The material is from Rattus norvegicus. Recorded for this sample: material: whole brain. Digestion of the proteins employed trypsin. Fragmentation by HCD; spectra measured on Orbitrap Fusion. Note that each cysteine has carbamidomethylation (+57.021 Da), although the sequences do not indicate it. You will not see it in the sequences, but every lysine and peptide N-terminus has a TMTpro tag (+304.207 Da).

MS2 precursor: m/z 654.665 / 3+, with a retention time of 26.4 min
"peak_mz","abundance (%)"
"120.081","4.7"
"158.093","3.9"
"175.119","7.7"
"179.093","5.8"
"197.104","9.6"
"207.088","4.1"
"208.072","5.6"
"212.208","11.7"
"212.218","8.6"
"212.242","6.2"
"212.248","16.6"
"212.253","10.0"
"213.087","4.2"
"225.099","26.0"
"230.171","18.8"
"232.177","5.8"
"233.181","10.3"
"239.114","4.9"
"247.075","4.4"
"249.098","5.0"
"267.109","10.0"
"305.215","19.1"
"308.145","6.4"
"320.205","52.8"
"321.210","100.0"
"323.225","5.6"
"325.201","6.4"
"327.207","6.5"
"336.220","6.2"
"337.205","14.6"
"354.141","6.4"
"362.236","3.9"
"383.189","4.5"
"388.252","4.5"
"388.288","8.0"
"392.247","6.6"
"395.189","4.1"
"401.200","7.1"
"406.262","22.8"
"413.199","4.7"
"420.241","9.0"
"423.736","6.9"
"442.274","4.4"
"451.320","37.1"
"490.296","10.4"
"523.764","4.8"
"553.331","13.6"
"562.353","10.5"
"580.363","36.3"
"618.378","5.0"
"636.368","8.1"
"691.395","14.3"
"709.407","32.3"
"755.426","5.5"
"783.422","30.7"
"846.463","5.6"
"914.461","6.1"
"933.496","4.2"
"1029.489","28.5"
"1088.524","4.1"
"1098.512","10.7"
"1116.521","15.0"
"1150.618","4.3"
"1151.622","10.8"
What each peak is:
- y1, 451.32
- y2, 580.36
- y3, 709.41
- y4, 846.46
- y4++, 423.74
- y5, 933.50
- b1, 406.26
- b2, 553.33
- b4, 783.42
- b5, 914.46
- b6, 1029.49
- b7, 1116.52
- y2-H2O, 562.35
- y3-H2O, 691.40
- b3-H2O, 636.37
- b7-H2O, 1098.51
- a4, 755.43
- a7, 1088.52
- SHE internal, 354.14
- imm F, 120.08
- intact tag, 305.22
Leading candidate: TFTEMDSHEEK
Estimated confidence: 0.99
Formula: C72[13C]14H134N16[15N]4O29S | Theoretical neutral mass: 1960.9697 Da | Share of listed intensity explained: 41% | Backbone bonds with an ion: 9 of 10 | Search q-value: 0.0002 | Protein: Coatomer subunit delta (Arcn1, Q66H80) | Residues: 132-142 | Residues whose order the peaks leave open: T3-E4